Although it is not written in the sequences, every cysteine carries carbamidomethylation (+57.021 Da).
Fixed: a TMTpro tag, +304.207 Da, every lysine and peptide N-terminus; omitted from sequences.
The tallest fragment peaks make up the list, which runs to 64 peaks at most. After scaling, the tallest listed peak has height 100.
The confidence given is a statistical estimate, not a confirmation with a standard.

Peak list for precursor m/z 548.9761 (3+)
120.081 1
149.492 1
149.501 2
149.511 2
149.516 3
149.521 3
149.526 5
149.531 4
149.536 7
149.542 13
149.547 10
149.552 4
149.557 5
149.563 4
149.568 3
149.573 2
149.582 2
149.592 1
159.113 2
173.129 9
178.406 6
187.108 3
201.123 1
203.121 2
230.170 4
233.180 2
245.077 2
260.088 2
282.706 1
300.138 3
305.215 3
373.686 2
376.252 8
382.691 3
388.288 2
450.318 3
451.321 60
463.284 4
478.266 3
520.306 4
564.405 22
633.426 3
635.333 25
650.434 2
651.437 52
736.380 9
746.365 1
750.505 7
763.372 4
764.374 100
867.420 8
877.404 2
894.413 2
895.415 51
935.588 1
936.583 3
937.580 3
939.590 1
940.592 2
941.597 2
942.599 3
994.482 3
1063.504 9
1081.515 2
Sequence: ASGDEMVSLK
Assignment confidence: almost certain, 99%
Molecular formula: C58[13C]14H123N13[15N]4O23S; Bond coverage: 9 of 9; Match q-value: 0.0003
Identified fragments:
| m/z | ion |
|---|---|
| 159.113 | int(VS-CO) |
| 173.129 | int(SL-CO) |
| 187.108 | int(VS) |
| 201.123 | int(SL) |
| 245.077 | int(DE) |
| 260.088 | int(SGD) |
| 282.706 | y2++ |
| 305.215 | tag ion |
| 376.252 | b1 |
| 451.321 | y1 |
| 463.284 | b2 |
| 520.306 | b3 |
| 564.405 | y2 |
| 633.426 | y3-H2O |
| 635.333 | b4 |
| 651.437 | y3 |
| 736.380 | a5 |
| 746.365 | b5-H2O |
| 750.505 | y4 |
| 764.374 | b5 |
| 867.420 | a6 |
| 877.404 | b6-H2O |
| 895.415 | b6 |
| 994.482 | b7 |
| 1063.504 | b8-H2O |
| 1081.515 | b8 |

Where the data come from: Sample: Homo sapiens. Conditions of this sample: strain: HCT116; material: cell lysate; extract: soluble fraction after 48-58 °C heat gradient; multiplexed treatments: water control, O-acetyl-ADP-ribose, ADP-ribose, nicotinamide, NAD, AMP (1 mM each). Protein cleavage by trypsin. Fragmentation by HCD; spectra measured on Orbitrap Fusion Lumos.